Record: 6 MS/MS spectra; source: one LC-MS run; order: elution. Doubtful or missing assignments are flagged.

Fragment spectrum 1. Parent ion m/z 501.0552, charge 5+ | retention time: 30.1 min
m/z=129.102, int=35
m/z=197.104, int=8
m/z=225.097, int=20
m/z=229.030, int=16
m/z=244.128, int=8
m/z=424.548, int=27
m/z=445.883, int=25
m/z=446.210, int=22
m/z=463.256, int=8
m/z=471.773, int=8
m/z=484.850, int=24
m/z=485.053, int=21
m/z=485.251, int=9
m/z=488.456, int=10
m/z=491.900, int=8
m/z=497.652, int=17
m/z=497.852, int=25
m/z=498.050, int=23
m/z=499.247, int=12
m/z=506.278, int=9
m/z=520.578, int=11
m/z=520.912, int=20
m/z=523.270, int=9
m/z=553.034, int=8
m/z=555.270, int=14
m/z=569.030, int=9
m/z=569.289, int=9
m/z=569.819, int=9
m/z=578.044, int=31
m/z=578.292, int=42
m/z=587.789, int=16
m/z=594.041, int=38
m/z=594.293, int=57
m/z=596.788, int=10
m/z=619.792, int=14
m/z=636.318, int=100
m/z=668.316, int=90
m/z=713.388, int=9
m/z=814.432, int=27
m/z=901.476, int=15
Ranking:
#1 KTSRALVADSHPESERISM(+15.99)RQS	low, 60%
Assignments: {"y9++": 555.270, "y10++": 619.792, "y11++": 668.316, "y11+++": 445.883, "y13+++": 520.578, "b9++": 471.773, "y9-CH4SO++": 523.270, "y10-CH4SO++": 587.789, "y11-CH4SO++": 636.318, "b9-NH3++": 463.256, "b10-H2O++": 506.278, "precursor-NH3^5": 497.652, "precursor-NH3^5 isotope": 497.852, "precursor-NH3^5 2nd isotope": 498.050, "y13+++ isotope": 520.912}

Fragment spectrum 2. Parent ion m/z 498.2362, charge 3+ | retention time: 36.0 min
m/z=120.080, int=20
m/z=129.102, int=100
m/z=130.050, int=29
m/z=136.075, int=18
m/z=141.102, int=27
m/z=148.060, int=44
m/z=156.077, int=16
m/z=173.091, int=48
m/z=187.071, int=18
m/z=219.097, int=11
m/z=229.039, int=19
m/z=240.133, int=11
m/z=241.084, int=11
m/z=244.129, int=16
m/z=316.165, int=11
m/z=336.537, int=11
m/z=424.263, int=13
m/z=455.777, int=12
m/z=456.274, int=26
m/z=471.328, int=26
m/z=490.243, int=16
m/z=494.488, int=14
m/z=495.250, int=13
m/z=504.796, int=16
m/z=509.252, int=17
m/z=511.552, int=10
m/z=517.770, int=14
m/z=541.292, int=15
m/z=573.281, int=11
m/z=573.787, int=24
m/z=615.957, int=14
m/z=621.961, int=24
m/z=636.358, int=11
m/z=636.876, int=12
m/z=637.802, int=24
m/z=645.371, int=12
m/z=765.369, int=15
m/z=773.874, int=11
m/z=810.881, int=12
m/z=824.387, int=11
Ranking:
#1 KEDIERM(+15.99)VQEAE	high, 90%
Assignments: {"y1": 148.060, "y2": 219.097, "b8++": 509.252, "b9++": 573.281, "b10++": 637.802, "y1-H2O": 130.050, "b2-H2O": 240.133}

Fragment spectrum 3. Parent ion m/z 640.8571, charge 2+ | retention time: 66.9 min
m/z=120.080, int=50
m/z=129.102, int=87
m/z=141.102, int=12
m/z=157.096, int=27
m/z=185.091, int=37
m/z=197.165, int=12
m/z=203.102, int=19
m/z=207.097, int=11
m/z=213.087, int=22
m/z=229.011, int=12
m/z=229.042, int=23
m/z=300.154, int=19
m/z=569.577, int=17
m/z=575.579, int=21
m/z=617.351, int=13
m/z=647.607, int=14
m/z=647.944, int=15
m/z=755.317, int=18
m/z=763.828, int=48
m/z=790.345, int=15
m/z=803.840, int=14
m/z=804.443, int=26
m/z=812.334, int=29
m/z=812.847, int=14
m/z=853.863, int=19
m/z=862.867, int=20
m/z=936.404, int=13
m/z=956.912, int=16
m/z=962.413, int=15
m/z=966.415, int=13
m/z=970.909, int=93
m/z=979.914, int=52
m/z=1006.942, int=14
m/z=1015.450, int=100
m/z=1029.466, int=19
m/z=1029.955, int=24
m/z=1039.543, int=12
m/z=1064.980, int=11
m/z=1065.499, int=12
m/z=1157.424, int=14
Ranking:
#1 KIDLKFIDTTS	low, 60%
Assignments: {"y2": 207.097, "y9": 1039.543, "immonium F": 120.080}

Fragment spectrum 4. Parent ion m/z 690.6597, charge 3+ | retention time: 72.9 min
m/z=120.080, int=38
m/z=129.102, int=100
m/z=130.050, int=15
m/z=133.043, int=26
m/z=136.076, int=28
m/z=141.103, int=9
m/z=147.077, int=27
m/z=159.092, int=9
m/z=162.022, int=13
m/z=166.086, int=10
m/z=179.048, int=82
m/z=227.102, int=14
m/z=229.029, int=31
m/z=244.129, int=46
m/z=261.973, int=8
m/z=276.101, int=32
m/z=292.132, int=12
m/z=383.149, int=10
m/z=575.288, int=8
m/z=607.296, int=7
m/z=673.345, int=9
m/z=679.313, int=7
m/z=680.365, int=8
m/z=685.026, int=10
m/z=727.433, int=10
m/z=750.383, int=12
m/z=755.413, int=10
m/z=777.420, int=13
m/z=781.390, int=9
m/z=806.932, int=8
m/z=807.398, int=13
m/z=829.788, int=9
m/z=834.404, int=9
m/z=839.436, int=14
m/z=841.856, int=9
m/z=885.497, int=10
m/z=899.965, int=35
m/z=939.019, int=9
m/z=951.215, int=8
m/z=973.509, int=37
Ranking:
#1 KKEDLISAFGTDDQTEIC(+57.02)	high, 90%
Assignments: {"y1": 179.048, "y2": 292.132, "b2++": 129.102, "b6": 727.433, "b8": 885.497, "immonium F": 120.080, "immonium C(cam)": 133.043}

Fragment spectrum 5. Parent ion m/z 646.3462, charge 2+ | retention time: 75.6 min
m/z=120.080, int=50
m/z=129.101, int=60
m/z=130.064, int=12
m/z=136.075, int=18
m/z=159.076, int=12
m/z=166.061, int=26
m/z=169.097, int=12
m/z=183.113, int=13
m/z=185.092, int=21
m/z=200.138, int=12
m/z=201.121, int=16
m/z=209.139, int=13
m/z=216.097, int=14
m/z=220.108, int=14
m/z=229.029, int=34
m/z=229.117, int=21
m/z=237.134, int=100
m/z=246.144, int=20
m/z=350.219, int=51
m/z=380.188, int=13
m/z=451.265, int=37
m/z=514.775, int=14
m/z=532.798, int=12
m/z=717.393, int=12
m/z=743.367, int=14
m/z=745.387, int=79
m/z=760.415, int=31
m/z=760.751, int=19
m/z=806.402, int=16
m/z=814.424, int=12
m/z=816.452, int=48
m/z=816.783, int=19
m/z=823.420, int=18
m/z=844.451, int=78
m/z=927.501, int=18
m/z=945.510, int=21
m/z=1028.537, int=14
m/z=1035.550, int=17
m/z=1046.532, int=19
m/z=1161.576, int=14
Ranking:
#1 KGPFTDVVTTNL	high, 90%
Assignments: {"y2": 246.144, "b7": 745.387, "b8": 844.451, "b9": 945.510, "b10": 1046.532, "y2-NH3": 229.117, "b2-NH3": 169.097, "b9-H2O": 927.501, "b10-H2O": 1028.537, "b10-H2O++": 514.775, "a7": 717.393, "immonium F": 120.080}

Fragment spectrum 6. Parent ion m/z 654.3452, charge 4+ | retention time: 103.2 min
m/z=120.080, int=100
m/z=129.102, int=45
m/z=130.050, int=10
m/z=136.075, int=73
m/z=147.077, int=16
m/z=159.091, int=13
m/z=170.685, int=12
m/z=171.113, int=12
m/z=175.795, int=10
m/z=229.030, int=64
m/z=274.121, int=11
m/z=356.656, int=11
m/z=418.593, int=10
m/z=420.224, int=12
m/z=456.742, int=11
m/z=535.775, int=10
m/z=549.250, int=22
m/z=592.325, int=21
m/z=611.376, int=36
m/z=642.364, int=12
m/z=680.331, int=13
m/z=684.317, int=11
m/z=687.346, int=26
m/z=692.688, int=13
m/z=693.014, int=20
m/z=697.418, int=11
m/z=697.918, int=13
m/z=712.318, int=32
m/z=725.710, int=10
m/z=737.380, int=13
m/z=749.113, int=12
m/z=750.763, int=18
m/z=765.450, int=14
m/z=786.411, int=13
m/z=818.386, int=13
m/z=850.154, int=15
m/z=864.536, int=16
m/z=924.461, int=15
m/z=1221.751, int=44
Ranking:
#1 KM(+15.99)C(+57.02)LYFGSAFATPFLVVRHQLL	low, 60%
Assignments: {"y7": 864.536, "y10": 1221.751, "y10++": 611.376, "y12++": 697.418, "b4": 549.250, "b5": 712.318, "b5++": 356.656, "a5": 684.317, "C(+57.02)L internal": 274.121, "immonium F": 120.080, "immonium Y": 136.075, "y12++ isotope": 697.918}

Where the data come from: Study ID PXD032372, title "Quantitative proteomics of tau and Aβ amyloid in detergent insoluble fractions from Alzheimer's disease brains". This one is from Homo sapiens. Sample details: material: frontal cortex; clinical group: Alzheimer's disease. The digest was prepared with Lys-N. Mass spectrometer Orbitrap Eclipse, fragmentation HCD.